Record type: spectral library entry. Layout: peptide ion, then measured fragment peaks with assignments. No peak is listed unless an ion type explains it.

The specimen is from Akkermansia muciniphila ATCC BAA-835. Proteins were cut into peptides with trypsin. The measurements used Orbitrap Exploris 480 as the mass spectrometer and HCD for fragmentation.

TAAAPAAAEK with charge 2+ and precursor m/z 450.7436
586.319 1.000 (y6)
145.097 0.952 (a2)
728.393 0.785 (y8)
173.092 0.754 (b2)
244.129 0.502 (b3)
657.357 0.314 (y7)
293.663 0.272 (y6^2+)
129.102 0.194 (y1-H2O)
311.171 0.175 (int. AAAP)
440.214 0.161 (int. PAAAE)
418.231 0.148 (y4)
347.193 0.132 (y3)
240.135 0.128 (int. AAP)
799.432 0.113 (y9)
489.266 0.098 (y5)
143.081 0.077 (int. AA)
115.087 0.068 (int. AA-CO)
276.154 0.052 (y2)
169.097 0.050 (int. AP)
147.112 0.046 (y1)
315.165 0.045 (b4)
568.307 0.044 (y6-H2O)
226.118 0.043 (b3-H2O)
329.182 0.037 (y7^2+)
How sure: high

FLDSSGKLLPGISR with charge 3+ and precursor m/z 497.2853
529.309 1.000 (y5)
120.081 0.763 (imm(F))
233.165 0.493 (a2)
615.347 0.445 (y12^2+)
755.477 0.290 (y7)
642.393 0.273 (y6)
265.158 0.230 (y5^2+)
432.257 0.156 (y4)
175.119 0.136 (y1)
671.888 0.136 (y13^2+)
557.832 0.129 (y11^2+)
848.451 0.117 (b8)
261.160 0.113 (b2)
143.118 0.107 (int. GI-CO)
186.123 0.089 (int. GK)
171.113 0.076 (int. GI)
514.312 0.069 (y10^2+)
606.341 0.064 (b12-NH3^2+)
How sure: high

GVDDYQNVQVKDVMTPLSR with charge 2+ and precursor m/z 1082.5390
472.288 1.000 (y4)
1273.693 0.823 (y11)
1046.567 0.769 (y9)
918.472 0.622 (y8)
803.445 0.572 (y7)
1145.636 0.471 (y10)
889.967 0.466 (y15^2+ 13C)
704.377 0.428 (y6)
573.336 0.410 (y5)
889.472 0.372 (y15^2+)
1486.801 0.324 (y13)
1372.763 0.308 (y12)
891.383 0.292 (b8)
946.982 0.266 (y16^2+)
874.357 0.233 (b8-NH3)
175.119 0.219 (y1)
129.102 0.215 (a2)
550.216 0.208 (b5)
522.220 0.182 (a5)
387.152 0.180 (b4)
1256.663 0.175 (y11-NH3)
775.290 0.169 (b7-NH3)
How sure: high

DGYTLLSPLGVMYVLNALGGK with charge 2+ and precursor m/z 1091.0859
1431.805 1.000 (y14)
1518.835 0.548 (y15)
532.240 0.434 (b5-H2O)
419.156 0.389 (b4-H2O)
437.167 0.262 (b4)
1221.666 0.247 (y12)
550.251 0.241 (b5)
1065.577 0.239 (y10)
672.404 0.233 (y7)
934.537 0.170 (y9)
559.320 0.165 (y6)
1631.920 0.165 (y16)
663.335 0.153 (b6)
732.355 0.151 (b7-H2O)
136.076 0.139 (imm(Y))
336.119 0.135 (b3)
645.324 0.126 (b6-H2O)
750.366 0.123 (b7)
522.256 0.119 (a5)
261.156 0.117 (y3)
771.472 0.115 (y8)
635.341 0.093 (a6)
716.408 0.090 (y14^2+)
1164.641 0.085 (y11)
445.277 0.072 (y5)
722.371 0.069 (a7)
374.241 0.067 (y4)
1334.753 0.063 (y13)
661.337 0.060 (int. PLGVMY)
How sure: high

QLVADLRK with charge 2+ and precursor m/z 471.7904
701.431 1.000 (y6)
463.281 0.894 (parent-NH3^2+)
602.363 0.874 (y5)
462.785 0.868 (parent-H2O^2+)
416.298 0.787 (y3)
214.155 0.420 (a2)
531.325 0.334 (y4)
398.738 0.225 (b7^2+)
224.139 0.222 (b2-H2O)
509.272 0.205 (b5-H2O)
351.219 0.191 (y6^2+)
242.150 0.170 (b2)
324.192 0.134 (b3-NH3)
301.685 0.129 (y5^2+)
814.515 0.114 (y7)
129.102 0.089 (y1-H2O)
584.346 0.081 (y5-H2O)
323.208 0.071 (b3-H2O)
341.219 0.063 (b3)
147.113 0.058 (y1)
225.122 0.052 (b2-NH3)
101.071 0.050 (a1)
How sure: high

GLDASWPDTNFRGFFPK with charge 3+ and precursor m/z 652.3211
663.336 1.000 (y11^2+)
143.118 0.747 (a2)
129.102 0.488 (y1-H2O)
244.166 0.401 (y2)
120.081 0.363 (imm(F))
1325.660 0.363 (y11)
159.091 0.327 (imm(W))
171.113 0.321 (b2)
286.140 0.316 (b3)
756.379 0.296 (y12^2+)
147.113 0.181 (y1)
892.920 0.138 (y15^2+)
274.120 0.134 (int. SW)
557.297 0.129 (y9^2+)
799.891 0.113 (y13^2+)
747.865 0.108 (y12-NH3^2+)
How sure: high